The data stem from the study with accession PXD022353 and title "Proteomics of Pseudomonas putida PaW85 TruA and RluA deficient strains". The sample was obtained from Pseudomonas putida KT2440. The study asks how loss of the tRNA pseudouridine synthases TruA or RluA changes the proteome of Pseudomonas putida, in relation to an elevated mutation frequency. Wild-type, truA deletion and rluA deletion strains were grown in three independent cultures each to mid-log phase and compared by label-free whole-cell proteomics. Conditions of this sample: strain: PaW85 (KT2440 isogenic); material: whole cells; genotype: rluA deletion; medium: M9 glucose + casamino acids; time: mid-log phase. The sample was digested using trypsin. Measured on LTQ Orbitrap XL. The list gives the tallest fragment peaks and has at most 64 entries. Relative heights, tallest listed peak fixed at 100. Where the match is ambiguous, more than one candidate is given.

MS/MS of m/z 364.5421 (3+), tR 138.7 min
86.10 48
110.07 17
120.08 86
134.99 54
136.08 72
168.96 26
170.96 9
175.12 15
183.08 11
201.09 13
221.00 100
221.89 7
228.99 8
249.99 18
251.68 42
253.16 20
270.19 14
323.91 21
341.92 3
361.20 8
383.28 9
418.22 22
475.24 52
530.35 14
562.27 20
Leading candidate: LRLFSGGWR (very high, 99%)
Modifications: none | Formula: C51H78N16O11 | Theoretical neutral mass: 1090.6036 Da | Matched intensity: 44% | Backbone bonds with an ion: 7 of 8 | Protein: Ribonuclease R (rnr, Q88DE6) | Location: 295-303 | Organism: Pseudomonas putida | Observed mass: 1090.604 Da | Order not shown by the fragments: L1-R2
Assignments: 175.12 is y1, 361.20 is y2, 418.22 is y3, 475.24 is y4, 562.27 is y5, 270.19 is b2, 383.28 is b3, 530.35 is b4, 253.16 is b2-NH3, 86.10 is immonium L/I, 120.08 is immonium F